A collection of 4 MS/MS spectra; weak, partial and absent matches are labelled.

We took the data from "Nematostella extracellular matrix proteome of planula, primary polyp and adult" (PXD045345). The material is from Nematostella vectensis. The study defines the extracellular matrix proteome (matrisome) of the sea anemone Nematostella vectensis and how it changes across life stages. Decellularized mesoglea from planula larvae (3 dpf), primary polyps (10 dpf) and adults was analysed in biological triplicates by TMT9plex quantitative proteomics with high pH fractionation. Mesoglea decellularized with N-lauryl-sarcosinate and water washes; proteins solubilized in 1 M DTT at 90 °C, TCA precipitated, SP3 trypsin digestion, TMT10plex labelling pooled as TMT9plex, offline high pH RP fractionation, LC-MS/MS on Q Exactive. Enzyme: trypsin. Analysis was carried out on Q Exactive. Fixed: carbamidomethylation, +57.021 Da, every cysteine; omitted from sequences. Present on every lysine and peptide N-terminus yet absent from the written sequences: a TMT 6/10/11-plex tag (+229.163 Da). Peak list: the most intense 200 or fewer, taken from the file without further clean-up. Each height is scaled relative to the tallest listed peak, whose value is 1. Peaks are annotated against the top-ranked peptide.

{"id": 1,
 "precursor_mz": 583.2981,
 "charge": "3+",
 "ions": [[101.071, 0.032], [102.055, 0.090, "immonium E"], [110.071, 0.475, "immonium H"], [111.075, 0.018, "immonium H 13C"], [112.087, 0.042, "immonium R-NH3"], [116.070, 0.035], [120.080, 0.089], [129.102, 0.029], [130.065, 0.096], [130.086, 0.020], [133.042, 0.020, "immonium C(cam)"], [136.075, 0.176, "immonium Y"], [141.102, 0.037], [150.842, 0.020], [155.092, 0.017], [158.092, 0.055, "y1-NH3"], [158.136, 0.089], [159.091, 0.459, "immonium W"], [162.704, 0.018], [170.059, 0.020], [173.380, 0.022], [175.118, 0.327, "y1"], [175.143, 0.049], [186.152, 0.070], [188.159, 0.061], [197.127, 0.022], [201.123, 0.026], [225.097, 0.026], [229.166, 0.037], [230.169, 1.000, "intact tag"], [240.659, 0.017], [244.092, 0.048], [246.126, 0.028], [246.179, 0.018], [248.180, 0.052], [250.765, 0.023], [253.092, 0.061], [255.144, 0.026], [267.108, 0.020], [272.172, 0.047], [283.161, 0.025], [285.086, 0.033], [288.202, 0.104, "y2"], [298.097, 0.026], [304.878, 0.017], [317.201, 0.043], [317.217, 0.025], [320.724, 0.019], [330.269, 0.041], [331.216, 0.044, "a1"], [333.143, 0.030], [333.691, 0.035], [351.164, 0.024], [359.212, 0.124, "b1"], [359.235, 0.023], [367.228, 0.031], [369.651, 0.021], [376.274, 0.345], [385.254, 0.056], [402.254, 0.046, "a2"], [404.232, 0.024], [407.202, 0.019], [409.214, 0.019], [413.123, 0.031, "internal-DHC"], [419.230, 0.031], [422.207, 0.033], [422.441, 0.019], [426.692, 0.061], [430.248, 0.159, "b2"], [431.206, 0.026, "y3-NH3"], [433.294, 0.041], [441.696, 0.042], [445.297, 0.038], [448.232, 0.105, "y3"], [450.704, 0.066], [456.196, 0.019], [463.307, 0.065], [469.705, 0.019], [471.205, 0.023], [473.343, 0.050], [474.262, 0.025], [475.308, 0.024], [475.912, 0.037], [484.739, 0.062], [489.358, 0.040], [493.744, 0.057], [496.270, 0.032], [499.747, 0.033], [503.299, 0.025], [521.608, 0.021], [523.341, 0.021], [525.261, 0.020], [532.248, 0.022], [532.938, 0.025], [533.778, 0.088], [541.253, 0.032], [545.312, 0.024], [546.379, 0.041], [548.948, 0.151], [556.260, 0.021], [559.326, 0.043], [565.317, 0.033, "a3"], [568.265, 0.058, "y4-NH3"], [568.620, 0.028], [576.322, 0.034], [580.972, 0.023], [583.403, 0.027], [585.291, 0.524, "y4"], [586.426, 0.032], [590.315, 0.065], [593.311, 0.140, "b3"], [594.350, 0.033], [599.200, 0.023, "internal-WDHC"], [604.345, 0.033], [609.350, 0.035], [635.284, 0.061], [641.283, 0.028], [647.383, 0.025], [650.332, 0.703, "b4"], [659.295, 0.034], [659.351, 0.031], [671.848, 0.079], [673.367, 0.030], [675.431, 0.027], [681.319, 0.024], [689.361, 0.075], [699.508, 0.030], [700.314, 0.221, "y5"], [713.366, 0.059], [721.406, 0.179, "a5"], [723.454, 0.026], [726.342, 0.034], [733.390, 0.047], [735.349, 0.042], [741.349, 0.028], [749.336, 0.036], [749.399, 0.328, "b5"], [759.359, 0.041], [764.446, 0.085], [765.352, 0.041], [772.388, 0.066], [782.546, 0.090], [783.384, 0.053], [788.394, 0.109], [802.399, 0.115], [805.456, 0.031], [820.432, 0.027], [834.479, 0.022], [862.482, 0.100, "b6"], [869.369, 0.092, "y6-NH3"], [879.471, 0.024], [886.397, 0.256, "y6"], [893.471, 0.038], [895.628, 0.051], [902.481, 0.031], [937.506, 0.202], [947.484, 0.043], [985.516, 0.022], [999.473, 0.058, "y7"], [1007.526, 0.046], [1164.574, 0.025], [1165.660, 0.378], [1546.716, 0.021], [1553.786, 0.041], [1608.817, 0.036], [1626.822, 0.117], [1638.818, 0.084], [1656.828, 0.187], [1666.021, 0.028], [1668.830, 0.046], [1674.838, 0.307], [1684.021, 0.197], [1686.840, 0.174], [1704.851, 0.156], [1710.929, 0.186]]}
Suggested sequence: EAYGVLWDHCIR
Probability: 99%
Precursor error: +0.6 ppm
Residues whose order the peaks leave open: none

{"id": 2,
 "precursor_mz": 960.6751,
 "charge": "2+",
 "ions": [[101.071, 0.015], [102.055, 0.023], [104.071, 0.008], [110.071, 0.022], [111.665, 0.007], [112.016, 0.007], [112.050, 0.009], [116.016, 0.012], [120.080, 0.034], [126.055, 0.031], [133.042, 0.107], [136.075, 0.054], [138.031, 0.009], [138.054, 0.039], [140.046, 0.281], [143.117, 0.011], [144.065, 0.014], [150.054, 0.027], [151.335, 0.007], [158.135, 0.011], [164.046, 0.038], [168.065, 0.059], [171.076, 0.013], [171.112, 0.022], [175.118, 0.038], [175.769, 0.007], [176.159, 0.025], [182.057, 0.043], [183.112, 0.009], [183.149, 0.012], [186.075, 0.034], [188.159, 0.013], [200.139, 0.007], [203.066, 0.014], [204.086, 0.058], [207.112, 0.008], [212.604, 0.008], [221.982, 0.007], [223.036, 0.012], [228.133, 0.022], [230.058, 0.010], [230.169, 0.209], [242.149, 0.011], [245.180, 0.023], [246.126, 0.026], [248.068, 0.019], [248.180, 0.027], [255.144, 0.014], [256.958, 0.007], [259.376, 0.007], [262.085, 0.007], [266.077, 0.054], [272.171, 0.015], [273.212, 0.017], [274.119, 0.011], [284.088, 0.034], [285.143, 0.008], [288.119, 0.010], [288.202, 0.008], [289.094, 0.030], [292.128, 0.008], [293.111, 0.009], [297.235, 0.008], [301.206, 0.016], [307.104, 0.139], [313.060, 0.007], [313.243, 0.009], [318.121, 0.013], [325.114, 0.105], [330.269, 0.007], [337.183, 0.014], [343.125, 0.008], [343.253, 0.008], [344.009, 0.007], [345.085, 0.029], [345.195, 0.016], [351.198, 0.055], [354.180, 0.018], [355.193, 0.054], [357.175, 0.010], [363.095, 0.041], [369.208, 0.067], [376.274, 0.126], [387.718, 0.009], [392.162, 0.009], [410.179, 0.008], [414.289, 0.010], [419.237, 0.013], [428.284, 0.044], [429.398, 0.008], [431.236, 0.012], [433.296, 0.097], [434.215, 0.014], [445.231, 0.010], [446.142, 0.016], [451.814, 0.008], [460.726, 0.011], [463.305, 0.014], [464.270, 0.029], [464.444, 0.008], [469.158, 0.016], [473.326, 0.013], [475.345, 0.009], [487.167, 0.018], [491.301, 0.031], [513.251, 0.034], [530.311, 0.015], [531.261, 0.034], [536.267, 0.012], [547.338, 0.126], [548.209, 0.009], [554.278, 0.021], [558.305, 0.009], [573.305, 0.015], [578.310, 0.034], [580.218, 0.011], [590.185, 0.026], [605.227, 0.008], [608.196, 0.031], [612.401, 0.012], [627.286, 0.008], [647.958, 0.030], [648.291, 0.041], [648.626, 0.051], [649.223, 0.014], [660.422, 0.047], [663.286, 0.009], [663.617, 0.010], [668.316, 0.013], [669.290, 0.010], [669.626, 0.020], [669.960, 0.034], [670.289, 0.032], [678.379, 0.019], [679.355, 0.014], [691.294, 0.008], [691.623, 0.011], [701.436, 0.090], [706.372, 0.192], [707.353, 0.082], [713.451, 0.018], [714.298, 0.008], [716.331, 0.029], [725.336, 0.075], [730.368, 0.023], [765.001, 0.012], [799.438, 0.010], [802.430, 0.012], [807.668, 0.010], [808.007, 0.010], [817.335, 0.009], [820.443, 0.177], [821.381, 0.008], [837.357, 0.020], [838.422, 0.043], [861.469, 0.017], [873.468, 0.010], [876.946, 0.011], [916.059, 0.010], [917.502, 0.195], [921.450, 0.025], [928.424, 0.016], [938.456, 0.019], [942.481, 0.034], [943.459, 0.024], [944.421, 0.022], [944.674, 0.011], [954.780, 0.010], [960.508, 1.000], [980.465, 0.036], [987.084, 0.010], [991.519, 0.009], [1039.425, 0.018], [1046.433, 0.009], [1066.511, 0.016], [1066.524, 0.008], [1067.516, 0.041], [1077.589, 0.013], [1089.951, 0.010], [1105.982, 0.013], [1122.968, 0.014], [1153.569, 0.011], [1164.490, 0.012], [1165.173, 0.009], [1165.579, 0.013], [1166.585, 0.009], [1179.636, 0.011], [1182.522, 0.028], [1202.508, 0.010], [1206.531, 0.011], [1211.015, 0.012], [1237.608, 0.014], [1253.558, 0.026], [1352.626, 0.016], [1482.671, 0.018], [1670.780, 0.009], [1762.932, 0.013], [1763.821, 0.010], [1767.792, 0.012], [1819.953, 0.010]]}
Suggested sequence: not identified

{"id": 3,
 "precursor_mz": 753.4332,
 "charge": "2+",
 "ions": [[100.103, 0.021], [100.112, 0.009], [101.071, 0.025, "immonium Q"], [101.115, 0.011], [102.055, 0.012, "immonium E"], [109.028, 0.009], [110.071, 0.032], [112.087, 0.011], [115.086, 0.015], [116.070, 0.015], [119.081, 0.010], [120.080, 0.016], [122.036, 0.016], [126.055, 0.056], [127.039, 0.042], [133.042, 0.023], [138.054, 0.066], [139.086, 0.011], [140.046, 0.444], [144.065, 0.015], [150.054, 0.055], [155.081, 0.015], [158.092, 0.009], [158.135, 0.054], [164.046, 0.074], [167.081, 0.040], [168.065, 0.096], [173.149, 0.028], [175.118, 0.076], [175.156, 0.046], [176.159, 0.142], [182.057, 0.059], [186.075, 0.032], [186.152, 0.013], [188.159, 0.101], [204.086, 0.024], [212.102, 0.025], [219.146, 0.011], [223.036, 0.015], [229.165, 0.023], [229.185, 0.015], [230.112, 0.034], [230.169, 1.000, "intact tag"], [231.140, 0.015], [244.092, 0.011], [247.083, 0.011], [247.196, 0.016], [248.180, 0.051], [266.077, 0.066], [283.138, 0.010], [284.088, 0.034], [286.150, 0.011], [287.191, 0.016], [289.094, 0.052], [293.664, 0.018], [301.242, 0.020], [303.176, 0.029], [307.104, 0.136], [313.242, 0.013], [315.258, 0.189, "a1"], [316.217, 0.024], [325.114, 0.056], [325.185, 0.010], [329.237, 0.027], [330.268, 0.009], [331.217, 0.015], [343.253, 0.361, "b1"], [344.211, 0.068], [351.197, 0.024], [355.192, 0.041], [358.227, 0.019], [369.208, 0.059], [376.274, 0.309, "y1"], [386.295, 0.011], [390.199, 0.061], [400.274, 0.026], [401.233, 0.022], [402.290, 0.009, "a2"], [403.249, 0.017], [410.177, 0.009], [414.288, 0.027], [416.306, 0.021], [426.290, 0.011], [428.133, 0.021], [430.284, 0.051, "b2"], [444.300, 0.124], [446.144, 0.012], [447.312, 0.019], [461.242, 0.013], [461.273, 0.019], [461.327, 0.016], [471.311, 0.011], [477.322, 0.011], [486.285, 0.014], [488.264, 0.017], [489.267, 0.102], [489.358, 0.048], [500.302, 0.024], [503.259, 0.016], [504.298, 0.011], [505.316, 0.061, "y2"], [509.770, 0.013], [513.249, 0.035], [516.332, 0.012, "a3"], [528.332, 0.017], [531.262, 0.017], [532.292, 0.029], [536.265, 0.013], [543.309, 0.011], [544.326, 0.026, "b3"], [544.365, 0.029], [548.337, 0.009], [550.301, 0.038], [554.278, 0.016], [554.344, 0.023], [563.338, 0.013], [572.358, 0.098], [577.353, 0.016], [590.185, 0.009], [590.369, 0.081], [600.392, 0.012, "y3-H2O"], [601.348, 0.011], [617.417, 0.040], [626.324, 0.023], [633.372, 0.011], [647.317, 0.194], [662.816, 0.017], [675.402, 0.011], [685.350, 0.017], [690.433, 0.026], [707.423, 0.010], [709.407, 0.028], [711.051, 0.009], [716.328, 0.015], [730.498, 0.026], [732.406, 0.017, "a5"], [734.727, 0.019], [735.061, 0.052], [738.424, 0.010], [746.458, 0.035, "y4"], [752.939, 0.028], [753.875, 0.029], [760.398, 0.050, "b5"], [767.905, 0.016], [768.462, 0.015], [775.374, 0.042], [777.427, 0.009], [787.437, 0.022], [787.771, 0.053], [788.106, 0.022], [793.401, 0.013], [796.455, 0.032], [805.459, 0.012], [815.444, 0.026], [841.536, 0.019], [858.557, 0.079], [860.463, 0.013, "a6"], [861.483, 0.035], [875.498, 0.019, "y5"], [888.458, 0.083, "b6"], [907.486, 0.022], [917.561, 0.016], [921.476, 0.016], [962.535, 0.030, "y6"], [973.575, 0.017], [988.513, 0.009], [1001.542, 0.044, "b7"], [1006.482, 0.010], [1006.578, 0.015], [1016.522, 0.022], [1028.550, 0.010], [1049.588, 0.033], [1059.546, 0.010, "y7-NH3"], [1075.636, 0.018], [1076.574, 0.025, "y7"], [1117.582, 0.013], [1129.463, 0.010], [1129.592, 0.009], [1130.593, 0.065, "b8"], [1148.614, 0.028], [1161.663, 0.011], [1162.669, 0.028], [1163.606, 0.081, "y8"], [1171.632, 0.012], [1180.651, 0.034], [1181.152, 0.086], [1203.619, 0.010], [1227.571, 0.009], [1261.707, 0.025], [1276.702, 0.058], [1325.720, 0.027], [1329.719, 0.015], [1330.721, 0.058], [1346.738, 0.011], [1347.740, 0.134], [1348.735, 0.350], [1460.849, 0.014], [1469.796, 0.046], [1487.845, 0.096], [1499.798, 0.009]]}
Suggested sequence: LSNSEQIEK
Probability: 95%
Precursor error: +1.0 ppm
Residues whose order the peaks leave open: none

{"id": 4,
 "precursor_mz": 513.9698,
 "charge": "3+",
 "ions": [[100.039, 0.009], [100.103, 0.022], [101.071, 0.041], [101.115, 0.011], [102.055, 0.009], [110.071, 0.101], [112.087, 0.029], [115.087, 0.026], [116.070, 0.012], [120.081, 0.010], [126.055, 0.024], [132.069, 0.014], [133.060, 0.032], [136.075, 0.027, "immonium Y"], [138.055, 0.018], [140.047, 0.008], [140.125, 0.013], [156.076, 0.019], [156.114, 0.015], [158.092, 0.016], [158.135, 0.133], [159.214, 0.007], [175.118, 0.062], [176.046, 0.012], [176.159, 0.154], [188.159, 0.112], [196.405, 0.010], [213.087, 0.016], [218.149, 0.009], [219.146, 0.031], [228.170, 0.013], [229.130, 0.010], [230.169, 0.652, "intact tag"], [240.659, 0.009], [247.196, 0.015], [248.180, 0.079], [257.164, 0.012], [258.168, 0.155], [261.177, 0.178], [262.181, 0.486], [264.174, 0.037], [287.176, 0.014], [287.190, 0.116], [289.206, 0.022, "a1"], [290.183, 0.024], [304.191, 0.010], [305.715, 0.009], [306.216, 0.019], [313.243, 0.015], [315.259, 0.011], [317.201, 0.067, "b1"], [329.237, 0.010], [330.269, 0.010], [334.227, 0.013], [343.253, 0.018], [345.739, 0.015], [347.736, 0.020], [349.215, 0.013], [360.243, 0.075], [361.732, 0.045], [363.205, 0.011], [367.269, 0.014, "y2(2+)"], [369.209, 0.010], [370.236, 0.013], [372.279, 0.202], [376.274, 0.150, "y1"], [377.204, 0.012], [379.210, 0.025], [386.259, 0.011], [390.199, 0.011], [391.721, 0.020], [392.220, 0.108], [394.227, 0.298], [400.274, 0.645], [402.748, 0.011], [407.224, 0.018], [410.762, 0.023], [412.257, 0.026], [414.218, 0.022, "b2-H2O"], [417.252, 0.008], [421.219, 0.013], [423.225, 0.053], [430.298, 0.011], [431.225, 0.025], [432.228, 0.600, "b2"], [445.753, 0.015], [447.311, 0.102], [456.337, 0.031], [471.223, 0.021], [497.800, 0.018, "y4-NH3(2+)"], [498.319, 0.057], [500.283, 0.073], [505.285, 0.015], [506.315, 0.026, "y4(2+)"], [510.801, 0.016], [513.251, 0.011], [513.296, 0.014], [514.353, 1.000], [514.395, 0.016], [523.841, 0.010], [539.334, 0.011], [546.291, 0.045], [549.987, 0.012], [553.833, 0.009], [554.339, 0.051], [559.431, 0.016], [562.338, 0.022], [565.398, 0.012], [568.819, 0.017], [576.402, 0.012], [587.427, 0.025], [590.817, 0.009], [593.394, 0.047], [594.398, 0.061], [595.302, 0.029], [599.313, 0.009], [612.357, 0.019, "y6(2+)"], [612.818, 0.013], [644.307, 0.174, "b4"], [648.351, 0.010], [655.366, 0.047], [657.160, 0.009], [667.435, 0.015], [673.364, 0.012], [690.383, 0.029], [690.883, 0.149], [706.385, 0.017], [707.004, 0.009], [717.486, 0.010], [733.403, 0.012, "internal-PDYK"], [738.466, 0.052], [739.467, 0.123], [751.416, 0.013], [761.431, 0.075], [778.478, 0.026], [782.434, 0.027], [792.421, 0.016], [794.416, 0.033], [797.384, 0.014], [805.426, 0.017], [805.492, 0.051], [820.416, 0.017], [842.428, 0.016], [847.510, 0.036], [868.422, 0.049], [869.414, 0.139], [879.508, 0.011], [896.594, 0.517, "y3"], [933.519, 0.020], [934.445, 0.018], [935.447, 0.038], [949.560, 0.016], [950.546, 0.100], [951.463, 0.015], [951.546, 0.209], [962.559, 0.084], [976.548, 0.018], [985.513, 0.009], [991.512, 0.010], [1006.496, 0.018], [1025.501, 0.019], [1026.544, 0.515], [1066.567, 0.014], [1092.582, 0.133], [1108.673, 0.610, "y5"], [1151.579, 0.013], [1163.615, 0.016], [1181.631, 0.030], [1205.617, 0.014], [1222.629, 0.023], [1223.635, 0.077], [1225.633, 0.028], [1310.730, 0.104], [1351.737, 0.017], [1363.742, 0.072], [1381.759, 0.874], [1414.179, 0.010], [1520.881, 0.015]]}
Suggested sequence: SDPDYKK
Probability: 75%